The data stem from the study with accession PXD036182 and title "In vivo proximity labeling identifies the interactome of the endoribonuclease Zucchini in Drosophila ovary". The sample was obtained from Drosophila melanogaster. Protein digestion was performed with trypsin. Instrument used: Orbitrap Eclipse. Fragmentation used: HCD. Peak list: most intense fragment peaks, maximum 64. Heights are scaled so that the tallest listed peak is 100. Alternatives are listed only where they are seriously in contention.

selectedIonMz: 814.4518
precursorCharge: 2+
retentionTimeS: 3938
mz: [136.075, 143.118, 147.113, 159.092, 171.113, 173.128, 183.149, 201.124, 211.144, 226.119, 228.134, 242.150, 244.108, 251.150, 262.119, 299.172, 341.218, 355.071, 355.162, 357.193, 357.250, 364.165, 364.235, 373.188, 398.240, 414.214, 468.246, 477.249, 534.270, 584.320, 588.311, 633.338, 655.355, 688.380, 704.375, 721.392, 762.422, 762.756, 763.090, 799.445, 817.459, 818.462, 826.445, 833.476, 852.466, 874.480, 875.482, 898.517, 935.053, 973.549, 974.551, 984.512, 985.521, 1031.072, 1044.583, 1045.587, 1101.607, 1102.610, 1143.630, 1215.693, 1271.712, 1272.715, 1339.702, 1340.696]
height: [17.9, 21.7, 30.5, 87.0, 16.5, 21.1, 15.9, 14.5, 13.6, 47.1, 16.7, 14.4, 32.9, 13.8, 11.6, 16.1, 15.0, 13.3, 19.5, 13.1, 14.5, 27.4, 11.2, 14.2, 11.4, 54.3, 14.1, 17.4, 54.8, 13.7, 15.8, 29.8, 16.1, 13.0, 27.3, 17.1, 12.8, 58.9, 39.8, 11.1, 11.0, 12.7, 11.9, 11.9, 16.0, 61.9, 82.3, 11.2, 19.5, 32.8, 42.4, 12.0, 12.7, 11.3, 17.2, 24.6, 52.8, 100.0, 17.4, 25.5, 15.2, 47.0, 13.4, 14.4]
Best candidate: AVWGLGAVGLAVGLGC(cam)K 0.99
PTMs: carbamidomethylation on C16 | Formula: C74H122N20O19S | Theoretical neutral mass: 1626.8916 Da | Mass error: -1.6 ppm | Intensity explained: 41% | Protein match: Alcohol dehydrogenase class-3 (Fdh, P46415) | Cleavage: one end was not made by the enzyme | Order not fixed by the main ion series: A1-V2, G15-C16
Ions assigned: 159.092 (immonium W), 874.480 (y9), 534.270 (y5), 414.214 (b4), 1101.607 (y12), 973.549 (y10), 147.113 (y1), 633.338 (y6), 364.165 (y3), 704.375 (y7), 143.118 (a2), 477.249 (y4), 1044.583 (y11), 228.134 (GLG internal), 171.113 (b2), 299.172 (GLGA internal), 655.355 (b7), 1271.712 (y14), 341.218 (LGAV internal), 242.150 (LGA internal), 584.320 (b6), 357.193 (b3), 817.459 (y8)